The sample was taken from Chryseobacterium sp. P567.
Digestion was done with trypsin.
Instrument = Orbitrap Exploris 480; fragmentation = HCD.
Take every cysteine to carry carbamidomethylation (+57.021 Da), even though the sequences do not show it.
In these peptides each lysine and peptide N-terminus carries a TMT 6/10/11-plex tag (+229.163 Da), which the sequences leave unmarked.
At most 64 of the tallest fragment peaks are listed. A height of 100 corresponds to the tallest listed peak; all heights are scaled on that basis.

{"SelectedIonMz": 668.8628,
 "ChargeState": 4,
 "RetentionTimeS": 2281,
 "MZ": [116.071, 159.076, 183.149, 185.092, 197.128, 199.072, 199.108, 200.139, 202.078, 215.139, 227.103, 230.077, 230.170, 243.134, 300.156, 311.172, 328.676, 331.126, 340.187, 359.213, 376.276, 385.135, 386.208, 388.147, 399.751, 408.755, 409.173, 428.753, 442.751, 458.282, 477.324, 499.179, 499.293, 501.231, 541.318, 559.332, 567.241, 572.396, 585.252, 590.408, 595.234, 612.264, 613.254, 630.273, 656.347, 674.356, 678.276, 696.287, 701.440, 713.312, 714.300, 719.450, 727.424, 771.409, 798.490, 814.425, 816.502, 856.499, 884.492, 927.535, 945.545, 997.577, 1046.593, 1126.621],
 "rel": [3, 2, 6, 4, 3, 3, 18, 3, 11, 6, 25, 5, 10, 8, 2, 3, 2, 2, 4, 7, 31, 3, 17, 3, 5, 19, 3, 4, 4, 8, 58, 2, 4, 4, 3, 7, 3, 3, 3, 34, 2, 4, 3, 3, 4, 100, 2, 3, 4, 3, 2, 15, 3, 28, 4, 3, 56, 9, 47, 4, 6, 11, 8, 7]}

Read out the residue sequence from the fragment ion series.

Converting the precursor at m/z 668.8628 (4+) to neutral mass gives 2671.422 Da.

y ladder as read from the C-terminus, with water plus a proton (19.018) as the base:
y1 376.276: +357.258 = K(+229.16)
y2 477.324: +101.048 = T
y3 590.408: +113.084 = L/I
y4 719.450: +129.042 = E
y5 816.502: +97.052 = P
y6 945.545: +129.043 = E
y7 1046.593: +101.048 = T
Subtracting the last y ion from MH+: 1625.84 = residues left unassigned

b series read N-terminus first; origin at a proton (1.007):
b1 359.213: +358.206 = E with the terminal +229.16
b2 458.282: +99.069 = V
b3 559.332: +101.050 = T
b4 674.356: +115.024 = D
b5 771.409: +97.053 = P
b6 884.492: +113.083 = L/I
b7 997.577: +113.085 = L/I
b8 1126.621: +129.044 = E

Between the cleavages of b 1126.621 and y 1046.593, by the precursor mass: 500.22 = residues left unassigned

Partial sequence: EVTDPLLE[gap 500.22]TEPELTK. Leu and Ile weigh the same, so both are written L.

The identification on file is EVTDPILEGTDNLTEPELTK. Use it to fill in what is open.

500.22 = GTDNL (calculated 500.223)
Calculated mass 2671.421 Da; observed 2671.422 Da.

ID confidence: 99%
Peak assignments: int GT at 159.076, int LT-H2O at 197.128, int EP-CO at 199.108, int LT at 215.139, int EP at 227.103, int DN at 230.077, cleaved tag at 230.170, int LE at 243.134, int LEG at 300.156, int TDN at 331.126, int PEL at 340.187, b1 at 359.213, y1 at 376.276, int GTDN at 388.147, y5-H2O++ at 399.751, y5++ at 408.755, b2 at 458.282, y2 at 477.324, b3-H2O at 541.318, b3 at 559.332, y3-H2O at 572.396, y3 at 590.408, b4-H2O at 656.347, b4 at 674.356, y4-H2O at 701.440, y4 at 719.450, b5 at 771.409, y5-H2O at 798.490, y5 at 816.502, a6 at 856.499, b6 at 884.492, y6-H2O at 927.535, y6 at 945.545, b7 at 997.577, y7 at 1046.593, b8 at 1126.621